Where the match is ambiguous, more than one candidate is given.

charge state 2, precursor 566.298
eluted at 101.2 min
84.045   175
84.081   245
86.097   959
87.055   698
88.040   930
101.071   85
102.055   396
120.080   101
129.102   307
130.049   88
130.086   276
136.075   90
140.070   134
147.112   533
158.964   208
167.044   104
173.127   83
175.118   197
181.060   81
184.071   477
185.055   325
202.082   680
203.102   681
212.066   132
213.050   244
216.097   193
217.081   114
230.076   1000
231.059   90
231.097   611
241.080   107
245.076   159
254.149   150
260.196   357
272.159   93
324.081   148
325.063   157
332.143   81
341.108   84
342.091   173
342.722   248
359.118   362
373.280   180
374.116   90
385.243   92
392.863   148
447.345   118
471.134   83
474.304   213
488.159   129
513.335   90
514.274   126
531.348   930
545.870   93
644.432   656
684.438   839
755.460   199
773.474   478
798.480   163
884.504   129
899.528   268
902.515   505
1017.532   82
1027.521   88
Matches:
1) NDEELGTLLK [99%]
Mods: none; Molecular formula: C48H82N12O19; Backbone bonds with an ion: 7 of 9; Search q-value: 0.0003; Observed mass: 1130.581 Da; Order not shown by the fragments: N1-D2, G6-T7
Annotation: E-H2O immonium at 84.045; K-NH3 immonium at 84.081; L/I immonium at 86.097; a1 at 87.055; D immonium at 88.040; E immonium at 102.055; y1-H2O at 129.102; y1-NH3 at 130.086; y1 at 147.112; a2 at 202.082; b2-H2O at 212.066; b2-NH3 at 213.050; int(DE-CO) at 217.081; b2 at 230.076; int(DE) at 245.076; int(LGT-H2O) at 254.149; y2 at 260.196; int(LGT) at 272.159; b3-H2O at 341.108; b3-NH3 at 342.091; b3 at 359.118; y3 at 373.280; int(DEE) at 374.116; int(LGTL) at 385.243; b4-NH3 at 471.134; b4 at 488.159; y5-H2O at 513.335; y5 at 531.348; y6 at 644.432; y7-H2O at 755.460; y7 at 773.474; y8-H2O at 884.504; y8 at 902.515
Likely co-fragmented peptide: TETNPLSVLR/2 at m/z 565.31, with y1 at 175.118; b2 at 231.097; b3 at 332.143; y4 at 474.304; y6 at 684.438; y7 at 798.480; y8 at 899.528

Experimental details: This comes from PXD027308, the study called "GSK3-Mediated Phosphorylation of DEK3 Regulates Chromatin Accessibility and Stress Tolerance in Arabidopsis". Origin (species): Arabidopsis thaliana. Sample conditions: material: seedling nuclei; time: 10 days old; genotype: DEK3-GFP wild type; treatment: GFP immunoprecipitation; extract: anti-GFP pull-down of cross-linked nuclear extract. Digestion was done with trypsin. Run on Q Exactive, fragmented with HCD.